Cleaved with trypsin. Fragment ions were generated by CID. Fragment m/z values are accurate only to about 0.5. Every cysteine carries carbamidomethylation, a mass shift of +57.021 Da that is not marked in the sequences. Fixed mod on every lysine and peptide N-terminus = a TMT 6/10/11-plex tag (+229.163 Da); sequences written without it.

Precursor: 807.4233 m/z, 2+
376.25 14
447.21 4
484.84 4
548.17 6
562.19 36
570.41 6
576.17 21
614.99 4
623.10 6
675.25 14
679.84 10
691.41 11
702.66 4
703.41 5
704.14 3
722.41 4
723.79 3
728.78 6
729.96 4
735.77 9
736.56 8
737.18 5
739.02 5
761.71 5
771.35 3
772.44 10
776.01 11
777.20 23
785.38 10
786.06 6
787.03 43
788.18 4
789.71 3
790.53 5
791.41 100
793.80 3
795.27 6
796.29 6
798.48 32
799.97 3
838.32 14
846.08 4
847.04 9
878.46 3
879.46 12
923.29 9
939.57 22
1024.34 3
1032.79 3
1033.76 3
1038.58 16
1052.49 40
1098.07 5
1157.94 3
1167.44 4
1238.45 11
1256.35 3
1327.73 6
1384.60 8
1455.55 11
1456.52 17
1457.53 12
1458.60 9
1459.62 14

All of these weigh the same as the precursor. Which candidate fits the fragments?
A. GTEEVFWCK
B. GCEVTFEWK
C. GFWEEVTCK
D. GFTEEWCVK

The answer is B, GCEVTFEWK. The counts of b and y ions that match are 5 for A, 15 for B, 5 for C and 4 for D.

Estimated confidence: very high, 99%
Fragment matches: 1052.49: b7; 562.19: y2; 798.48: precursor-H2O^2; 939.57: y5; 576.17: b3; 1038.58: y6; 376.25: y1; 838.32: y4; 675.25: b4; 1238.45: b8; 691.41: y3; 923.29: b6; 1327.73: y8; 548.17: a3; 447.21: b2; 1167.44: y7; 1024.34: a7